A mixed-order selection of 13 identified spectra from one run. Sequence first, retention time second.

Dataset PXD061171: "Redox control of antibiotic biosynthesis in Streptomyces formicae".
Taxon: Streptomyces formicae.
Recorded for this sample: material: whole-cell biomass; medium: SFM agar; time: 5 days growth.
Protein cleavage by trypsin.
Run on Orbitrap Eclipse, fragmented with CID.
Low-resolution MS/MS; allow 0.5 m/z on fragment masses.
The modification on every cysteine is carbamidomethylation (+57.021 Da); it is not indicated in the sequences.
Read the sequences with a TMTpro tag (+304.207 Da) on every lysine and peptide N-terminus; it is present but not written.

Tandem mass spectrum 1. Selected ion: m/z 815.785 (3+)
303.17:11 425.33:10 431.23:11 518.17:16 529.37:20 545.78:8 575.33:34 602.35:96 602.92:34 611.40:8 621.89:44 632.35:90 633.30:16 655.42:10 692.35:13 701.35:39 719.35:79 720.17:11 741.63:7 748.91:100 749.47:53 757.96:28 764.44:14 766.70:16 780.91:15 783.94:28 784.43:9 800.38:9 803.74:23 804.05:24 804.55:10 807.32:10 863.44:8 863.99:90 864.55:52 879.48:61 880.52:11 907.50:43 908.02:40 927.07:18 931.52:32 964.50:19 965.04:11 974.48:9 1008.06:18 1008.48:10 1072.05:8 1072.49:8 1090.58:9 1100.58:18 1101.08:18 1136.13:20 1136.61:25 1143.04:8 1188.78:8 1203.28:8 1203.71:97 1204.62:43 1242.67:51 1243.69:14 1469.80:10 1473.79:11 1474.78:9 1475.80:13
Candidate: AAFGLDPNLPTLLVSGGSQGAR
ID confidence: 0.99
Lower-ranked matches: nothing close
Ion assignments:
748.91  b12-H2O++
1203.71  b9
602.35  b9++
863.99  b14++
632.35  y7
719.35  y8
879.48  b6
1242.67  y13
621.89  y13++
907.50  b15++
1204.62  b9 isotope
701.35  b11++
575.33  y6
931.52  y10
783.94  y16++
757.96  b12++
1136.61  b21++
964.50  b17++
1100.58  b20++
1008.06  b18++
518.17  y5
633.30  y7 isotope
1243.69  y13 isotope
764.44  b5
431.23  y4
303.17  y3
720.17  y8 isotope
880.52  b6 isotope
1469.80  y15
1090.58  b8
800.38  y9-H2O
545.78  b8++
1072.05  b19++
Recorded at 95.6 min

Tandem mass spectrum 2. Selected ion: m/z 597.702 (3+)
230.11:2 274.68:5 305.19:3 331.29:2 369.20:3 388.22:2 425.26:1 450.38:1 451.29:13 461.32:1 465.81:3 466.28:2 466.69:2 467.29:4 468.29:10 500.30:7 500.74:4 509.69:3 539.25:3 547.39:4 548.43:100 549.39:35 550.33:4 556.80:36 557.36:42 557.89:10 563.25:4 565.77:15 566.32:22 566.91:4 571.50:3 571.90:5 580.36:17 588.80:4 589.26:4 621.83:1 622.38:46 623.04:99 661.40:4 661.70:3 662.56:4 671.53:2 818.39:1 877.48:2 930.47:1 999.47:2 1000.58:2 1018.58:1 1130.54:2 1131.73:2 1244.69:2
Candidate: YSYLVSLLPK
ID confidence: 0.99
Lower-ranked matches: nothing close
Ion assignments:
548.43  y2
622.38  b8++
556.80  b7-H2O++
549.39  y2 isotope
566.32  b7++
451.29  y1
468.29  b1
500.30  b6-H2O++
274.68  y2++
661.40  y3
465.81  b5++
999.47  b6-H2O
1130.54  b7
930.47  b5
Recorded at 99.2 min

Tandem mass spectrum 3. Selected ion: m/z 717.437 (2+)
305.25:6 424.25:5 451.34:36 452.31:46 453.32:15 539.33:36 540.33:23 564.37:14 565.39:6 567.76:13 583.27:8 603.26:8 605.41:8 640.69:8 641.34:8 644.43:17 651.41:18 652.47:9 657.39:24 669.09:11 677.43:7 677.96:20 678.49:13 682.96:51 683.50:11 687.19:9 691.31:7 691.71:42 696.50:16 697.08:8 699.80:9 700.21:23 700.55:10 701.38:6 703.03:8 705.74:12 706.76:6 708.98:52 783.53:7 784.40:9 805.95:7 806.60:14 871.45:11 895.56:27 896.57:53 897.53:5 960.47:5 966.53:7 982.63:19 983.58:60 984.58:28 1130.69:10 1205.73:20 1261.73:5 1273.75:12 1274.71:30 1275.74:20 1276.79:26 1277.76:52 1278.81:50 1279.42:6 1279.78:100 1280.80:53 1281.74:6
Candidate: FSPFSLK
ID confidence: 0.98
Lower-ranked matches: nothing close
Ion assignments:
983.58  b6
452.31  b1
539.33  b2
451.34  y1
984.58  b6 isotope
895.56  y5
982.63  y6
651.41  y3
453.32  b1 isotope
564.37  y2
652.47  y3 isotope
966.53  b6-NH3
783.53  b4
565.39  y2 isotope
424.25  a1
Recorded at 87.6 min

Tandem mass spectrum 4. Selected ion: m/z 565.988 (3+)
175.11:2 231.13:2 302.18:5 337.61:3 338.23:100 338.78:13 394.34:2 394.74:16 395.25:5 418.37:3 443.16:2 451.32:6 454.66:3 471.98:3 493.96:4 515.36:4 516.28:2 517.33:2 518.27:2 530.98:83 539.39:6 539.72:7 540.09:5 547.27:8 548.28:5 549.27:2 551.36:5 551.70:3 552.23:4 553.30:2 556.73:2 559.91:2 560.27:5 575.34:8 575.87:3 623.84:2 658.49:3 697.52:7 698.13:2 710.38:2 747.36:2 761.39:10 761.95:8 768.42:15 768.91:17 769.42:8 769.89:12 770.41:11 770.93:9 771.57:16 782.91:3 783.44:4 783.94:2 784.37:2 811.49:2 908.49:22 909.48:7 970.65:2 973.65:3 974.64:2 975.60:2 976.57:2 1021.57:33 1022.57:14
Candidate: RVDLPTYPFQR
ID confidence: 0.99
Lower-ranked matches: nothing close
Ion assignments:
338.23  b3++
1021.57  y8
908.49  y7
394.74  b4++
771.57  b4-NH3
1022.57  y8 isotope
770.41  b4-H2O
761.39  b10++
575.34  b7++
547.27  y4
697.52  b9++
909.48  y7 isotope
493.96  b6++
454.66  y7++
658.49  b3-NH3
710.38  y5
623.84  b8++
231.13  b1++
811.49  y6
Recorded at 70.9 min

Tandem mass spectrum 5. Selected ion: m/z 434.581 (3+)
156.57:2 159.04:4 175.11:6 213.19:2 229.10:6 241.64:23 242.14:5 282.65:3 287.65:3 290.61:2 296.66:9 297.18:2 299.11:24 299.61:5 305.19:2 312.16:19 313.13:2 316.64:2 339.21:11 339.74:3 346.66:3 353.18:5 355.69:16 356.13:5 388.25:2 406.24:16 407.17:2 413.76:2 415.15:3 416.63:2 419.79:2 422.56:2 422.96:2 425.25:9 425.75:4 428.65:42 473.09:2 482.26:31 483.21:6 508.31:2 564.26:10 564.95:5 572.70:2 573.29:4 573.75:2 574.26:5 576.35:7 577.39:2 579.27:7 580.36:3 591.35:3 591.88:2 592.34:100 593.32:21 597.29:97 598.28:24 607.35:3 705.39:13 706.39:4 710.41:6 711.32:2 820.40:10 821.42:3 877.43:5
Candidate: TWIDGLHR
ID confidence: 0.99
Lower-ranked matches: nothing close
Ion assignments:
592.34  b2
597.29  y5
428.65  prec-H2O+++
482.26  y4
299.11  y5++
598.28  y5 isotope
241.64  y4++
593.32  b2 isotope
312.16  y2
355.69  y6++
406.24  b1
705.39  b3
820.40  b4
564.26  b7++ or a2
425.25  y3
296.66  b2++
579.27  y5-H2O
483.21  y4 isotope
175.11  y1
710.41  y6
877.43  b5
159.04  imm W
706.39  b3 isotope
580.36  y5-H2O isotope
821.42  b4 isotope
711.32  y6 isotope
Recorded at 63.7 min

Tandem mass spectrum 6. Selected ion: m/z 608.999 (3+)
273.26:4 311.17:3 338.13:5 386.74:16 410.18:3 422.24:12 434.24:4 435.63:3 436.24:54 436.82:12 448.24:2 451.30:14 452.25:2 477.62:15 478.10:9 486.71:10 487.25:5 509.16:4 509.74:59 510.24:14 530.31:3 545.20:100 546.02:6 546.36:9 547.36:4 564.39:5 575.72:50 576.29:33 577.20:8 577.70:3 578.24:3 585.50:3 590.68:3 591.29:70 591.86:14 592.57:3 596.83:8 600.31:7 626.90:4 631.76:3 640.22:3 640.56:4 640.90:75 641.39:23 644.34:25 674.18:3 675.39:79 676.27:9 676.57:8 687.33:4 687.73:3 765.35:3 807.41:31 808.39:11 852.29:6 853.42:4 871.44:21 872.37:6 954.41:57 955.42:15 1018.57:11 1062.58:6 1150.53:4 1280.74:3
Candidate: ELQPVFYVPGESR
ID confidence: 0.99
Lower-ranked matches: nothing close
Ion assignments:
545.20  y5
675.39  b3
640.90  b8++
591.29  b7++
509.74  b6++
954.41  y8
436.24  b5++
575.72  y10++
807.41  y7
644.34  y6
871.44  b5
386.74  b4++
477.62  y8++
955.42  y8 isotope
1018.57  b6
808.39  y7 isotope
676.27  b3 isotope
546.02  y5 isotope
872.37  b5 isotope
434.24  b1
1150.53  y10
547.36  b2
687.33  y12-H2O++
273.26  y5++
1280.74  b8
448.24  y4
Recorded at 80.2 min

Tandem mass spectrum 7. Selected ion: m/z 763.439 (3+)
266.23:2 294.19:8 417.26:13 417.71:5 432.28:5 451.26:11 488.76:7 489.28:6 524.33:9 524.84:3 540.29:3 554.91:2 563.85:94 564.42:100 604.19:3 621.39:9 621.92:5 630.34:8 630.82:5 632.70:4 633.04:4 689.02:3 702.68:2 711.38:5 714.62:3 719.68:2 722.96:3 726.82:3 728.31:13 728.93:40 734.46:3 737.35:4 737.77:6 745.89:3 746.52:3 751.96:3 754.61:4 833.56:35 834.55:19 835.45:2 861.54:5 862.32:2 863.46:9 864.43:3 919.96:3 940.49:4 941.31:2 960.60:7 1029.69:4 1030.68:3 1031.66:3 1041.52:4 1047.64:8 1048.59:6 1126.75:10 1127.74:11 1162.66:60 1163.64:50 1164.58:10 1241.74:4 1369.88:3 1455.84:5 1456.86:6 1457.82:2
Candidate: GGTTLEIADPPVPDGLK
ID confidence: 0.99
Lower-ranked matches: nothing close
Ion assignments:
564.42  y2
563.85  y8++
1162.66  b9
1163.64  b9 isotope
833.56  y5
417.26  y5++
728.31  b12++
451.26  y1
1126.75  y8
524.33  b8++
1047.64  b8
630.34  b10++
1048.59  b8 isotope
1455.84  b12
1029.69  y7
734.46  b5
1030.68  y7 isotope
554.91  y8-H2O++
Recorded at 81.5 min

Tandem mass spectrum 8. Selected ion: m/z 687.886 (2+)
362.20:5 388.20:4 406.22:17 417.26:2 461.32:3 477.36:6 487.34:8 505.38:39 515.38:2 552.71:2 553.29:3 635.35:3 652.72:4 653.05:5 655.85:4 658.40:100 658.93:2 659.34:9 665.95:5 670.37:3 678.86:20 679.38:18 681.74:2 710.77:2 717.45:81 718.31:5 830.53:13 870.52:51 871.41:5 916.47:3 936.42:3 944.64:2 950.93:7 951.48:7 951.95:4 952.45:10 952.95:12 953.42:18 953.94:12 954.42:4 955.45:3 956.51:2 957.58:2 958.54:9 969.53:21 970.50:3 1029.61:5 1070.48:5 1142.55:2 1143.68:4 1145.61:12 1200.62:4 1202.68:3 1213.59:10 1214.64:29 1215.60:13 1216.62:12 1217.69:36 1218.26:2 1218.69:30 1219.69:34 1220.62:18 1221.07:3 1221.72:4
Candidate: TVPDLQANGR
ID confidence: 0.99
Lower-ranked matches: nothing close
Ion assignments:
658.40  y6
717.45  b4
870.52  y8
505.38  b2
969.53  y9
678.86  prec-H2O++
406.22  b1
830.53  b5
952.45  y9-NH3
958.54  b6
487.34  b2-H2O
951.48  y9-H2O
477.36  a2
1029.61  b7
718.31  b4 isotope
871.41  y8 isotope
1200.62  b9
1143.68  b8
970.50  y9 isotope
417.26  y4
Recorded at 52.8 min

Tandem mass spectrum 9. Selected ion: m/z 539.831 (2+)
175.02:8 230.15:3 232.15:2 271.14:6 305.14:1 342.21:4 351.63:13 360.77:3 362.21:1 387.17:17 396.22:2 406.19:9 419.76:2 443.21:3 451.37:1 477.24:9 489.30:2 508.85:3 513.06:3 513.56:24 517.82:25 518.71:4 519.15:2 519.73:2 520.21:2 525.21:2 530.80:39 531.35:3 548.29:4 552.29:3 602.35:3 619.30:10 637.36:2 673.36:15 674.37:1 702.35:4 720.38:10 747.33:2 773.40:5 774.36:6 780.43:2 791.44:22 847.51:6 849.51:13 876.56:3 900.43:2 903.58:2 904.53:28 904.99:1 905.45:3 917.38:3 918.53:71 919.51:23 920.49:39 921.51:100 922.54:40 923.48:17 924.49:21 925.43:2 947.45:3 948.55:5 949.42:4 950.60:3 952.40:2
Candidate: TAAATALR
ID confidence: 0.99
Lower-ranked matches: nothing close
Ion assignments:
530.80  prec-H2O++
904.53  b7
791.44  b6
673.36  y7
720.38  b5
619.30  b4
477.24  b2
406.19  b1
175.02  y1
271.14  y2-NH3
773.40  b6-H2O
342.21  y3-NH3
548.29  b3
702.35  b5-H2O
602.35  y6
443.21  y4-NH3
876.56  a7
674.37  y7 isotope
Recorded at 45.1 min

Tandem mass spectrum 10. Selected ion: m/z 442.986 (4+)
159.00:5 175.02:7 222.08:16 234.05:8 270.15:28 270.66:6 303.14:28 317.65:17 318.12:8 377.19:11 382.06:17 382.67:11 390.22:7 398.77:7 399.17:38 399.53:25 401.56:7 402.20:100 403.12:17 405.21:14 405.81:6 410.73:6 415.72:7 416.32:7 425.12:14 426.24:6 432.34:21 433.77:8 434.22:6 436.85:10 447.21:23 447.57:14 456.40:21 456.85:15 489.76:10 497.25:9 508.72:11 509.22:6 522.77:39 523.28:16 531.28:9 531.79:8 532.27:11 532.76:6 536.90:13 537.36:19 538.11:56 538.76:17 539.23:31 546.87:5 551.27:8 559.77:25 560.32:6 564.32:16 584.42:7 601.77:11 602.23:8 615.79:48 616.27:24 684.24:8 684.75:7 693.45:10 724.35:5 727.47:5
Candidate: RYEAYGWHVQR
ID confidence: 0.99
Lower-ranked matches: nothing close
Ion assignments:
402.20  y3
615.79  b7++
522.77  b6++
303.14  y2
403.12  y3 isotope
508.72  y8++
684.24  b8++
175.02  y1
159.00  imm W
Recorded at 51.2 min

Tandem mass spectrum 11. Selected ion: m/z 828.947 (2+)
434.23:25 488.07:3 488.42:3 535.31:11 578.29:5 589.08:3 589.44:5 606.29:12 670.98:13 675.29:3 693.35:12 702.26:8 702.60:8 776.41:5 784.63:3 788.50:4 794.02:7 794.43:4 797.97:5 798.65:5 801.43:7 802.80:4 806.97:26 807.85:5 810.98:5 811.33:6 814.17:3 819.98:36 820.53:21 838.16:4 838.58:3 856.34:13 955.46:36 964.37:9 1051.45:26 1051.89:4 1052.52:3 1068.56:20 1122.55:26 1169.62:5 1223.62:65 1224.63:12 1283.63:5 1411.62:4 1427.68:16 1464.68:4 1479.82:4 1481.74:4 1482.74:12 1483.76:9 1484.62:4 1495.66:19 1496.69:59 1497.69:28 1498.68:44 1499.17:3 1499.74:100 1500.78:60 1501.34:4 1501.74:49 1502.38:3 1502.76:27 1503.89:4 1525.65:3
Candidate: ETASYVLTNGAAR
ID confidence: 0.99
Lower-ranked matches: nothing close
Ion assignments:
1223.62  y12
819.98  prec-H2O++
955.46  b6
1122.55  y11
1051.45  y10
434.23  b1
1068.56  b7
856.34  b5
606.29  b3
1224.63  y12 isotope
693.35  b4
1482.74  b12
535.31  b2
1483.76  b12 isotope
964.37  y9
702.26  y7
801.43  y8
1283.63  b9
1169.62  b8
578.29  a3
1464.68  b12-H2O
1411.62  b11
675.29  b4-H2O
Recorded at 57.6 min

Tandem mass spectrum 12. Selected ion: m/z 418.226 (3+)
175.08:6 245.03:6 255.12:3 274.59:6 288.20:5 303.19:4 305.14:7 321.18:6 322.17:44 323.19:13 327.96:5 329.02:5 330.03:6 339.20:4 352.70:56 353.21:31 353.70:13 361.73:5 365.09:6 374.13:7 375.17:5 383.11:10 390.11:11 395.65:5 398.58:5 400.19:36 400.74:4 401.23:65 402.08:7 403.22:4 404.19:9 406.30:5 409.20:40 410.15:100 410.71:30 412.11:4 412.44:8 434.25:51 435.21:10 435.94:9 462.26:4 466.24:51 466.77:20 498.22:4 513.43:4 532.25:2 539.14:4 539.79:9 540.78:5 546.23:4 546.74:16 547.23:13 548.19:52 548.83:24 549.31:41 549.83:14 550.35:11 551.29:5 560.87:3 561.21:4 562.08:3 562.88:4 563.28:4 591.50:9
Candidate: EDRPEFR
ID confidence: 0.99
Lower-ranked matches: nothing close
Ion assignments:
410.15  y6++
352.70  y5++
548.19  y4
466.24  b5++
434.25  b1
322.17  y2
435.21  b1 isotope
539.79  b6++
175.08  y1
406.30  a1
Recorded at 39.2 min

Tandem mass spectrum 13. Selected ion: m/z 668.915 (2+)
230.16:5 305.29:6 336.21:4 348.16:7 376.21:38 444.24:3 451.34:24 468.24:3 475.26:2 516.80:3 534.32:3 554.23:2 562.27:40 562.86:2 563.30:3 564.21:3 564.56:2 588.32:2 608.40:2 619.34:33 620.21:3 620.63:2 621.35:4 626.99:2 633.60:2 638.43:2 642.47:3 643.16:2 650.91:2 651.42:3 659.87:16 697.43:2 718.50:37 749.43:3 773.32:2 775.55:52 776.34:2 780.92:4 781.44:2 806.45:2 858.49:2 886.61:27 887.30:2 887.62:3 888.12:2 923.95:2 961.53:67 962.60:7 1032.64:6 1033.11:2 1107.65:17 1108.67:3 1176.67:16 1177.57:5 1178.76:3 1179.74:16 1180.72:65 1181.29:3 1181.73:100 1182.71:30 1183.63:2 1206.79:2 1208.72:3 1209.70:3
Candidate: AWGPGLK
ID confidence: 0.99
Lower-ranked matches: nothing close
Ion assignments:
961.53  y6
775.55  y5
562.27  b2
376.21  b1
718.50  y4
619.34  b3
886.61  b6
451.34  y1
659.87  prec-H2O++
962.60  y6 isotope
348.16  a1
621.35  y3
620.21  b3 isotope
534.32  a2
858.49  a6
773.32  b5
Recorded at 66.3 min